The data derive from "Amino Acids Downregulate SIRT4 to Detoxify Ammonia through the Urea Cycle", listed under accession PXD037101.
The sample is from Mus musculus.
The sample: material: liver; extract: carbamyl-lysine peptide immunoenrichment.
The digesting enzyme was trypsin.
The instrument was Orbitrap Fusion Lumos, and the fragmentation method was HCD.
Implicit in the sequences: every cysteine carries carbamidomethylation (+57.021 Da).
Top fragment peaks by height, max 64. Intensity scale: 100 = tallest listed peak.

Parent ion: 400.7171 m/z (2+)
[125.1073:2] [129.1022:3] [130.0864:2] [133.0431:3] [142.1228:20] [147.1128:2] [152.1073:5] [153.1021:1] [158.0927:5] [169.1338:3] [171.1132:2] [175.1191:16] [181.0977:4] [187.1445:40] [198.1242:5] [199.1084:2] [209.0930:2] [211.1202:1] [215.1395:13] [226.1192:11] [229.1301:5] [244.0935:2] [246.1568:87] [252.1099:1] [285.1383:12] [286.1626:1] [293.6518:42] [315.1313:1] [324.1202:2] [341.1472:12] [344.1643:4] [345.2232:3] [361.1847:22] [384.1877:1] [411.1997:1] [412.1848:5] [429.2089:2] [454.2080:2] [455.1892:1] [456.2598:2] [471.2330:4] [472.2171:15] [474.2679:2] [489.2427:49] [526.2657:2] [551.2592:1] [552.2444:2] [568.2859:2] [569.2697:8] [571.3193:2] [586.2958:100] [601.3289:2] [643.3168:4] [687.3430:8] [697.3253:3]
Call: ITPQDAR
Chance of being right: 99%
Chemical formula: C33H57N11O12
Calculated monoisotopic mass: 799.4188 Da
Intensity explained: 85%
Bonds covered: 6 of 6
Protein: Solute carrier organic anion transporter family member 1B2 (Slco1b2, Q9JJL3)
Precursor neutral mass: 799.420 Da
Residues whose order the peaks leave open: none
Peak assignments:
[125.1073:2] [?] [129.1022:3] [?] [130.0864:2] [?] [133.0431:3] [?] [142.1228:20] [?] [147.1128:2] [?] [152.1073:5] [?] [153.1021:1] [?] [158.0927:5] [y1-NH3] [169.1338:3] [?] [171.1132:2] [internal-TP-CO] [175.1191:16] [y1] [181.0977:4] [internal-TP-H2O] [187.1445:40] [a2] [198.1242:5] [internal-PQ-CO] [199.1084:2] [internal-TP] [209.0930:2] [?] [211.1202:1] [?] [215.1395:13] [b2] [226.1192:11] [internal-PQ] [229.1301:5] [y2-NH3] [244.0935:2] [internal-QD] [246.1568:87] [y2] [252.1099:1] [?] [285.1383:12] [y5-NH3(2+)] [286.1626:1] [?] [293.6518:42] [y5(2+)] [315.1313:1] [internal-QDA] [324.1202:2] [?] [341.1472:12] [internal-PQD] [344.1643:4] [?] [345.2232:3] [?] [361.1847:22] [y3] [384.1877:1] [?] [411.1997:1] [?] [412.1848:5] [internal-PQDA] [429.2089:2] [?] [454.2080:2] [?] [455.1892:1] [?] [456.2598:2] [?] [471.2330:4] [y4-H2O] [472.2171:15] [y4-NH3] [474.2679:2] [?] [489.2427:49] [y4] [526.2657:2] [?] [551.2592:1] [?] [552.2444:2] [?] [568.2859:2] [y5-H2O] [569.2697:8] [y5-NH3] [571.3193:2] [?] [586.2958:100] [y5] [601.3289:2] [?] [643.3168:4] [?] [687.3430:8] [y6] [697.3253:3] [?]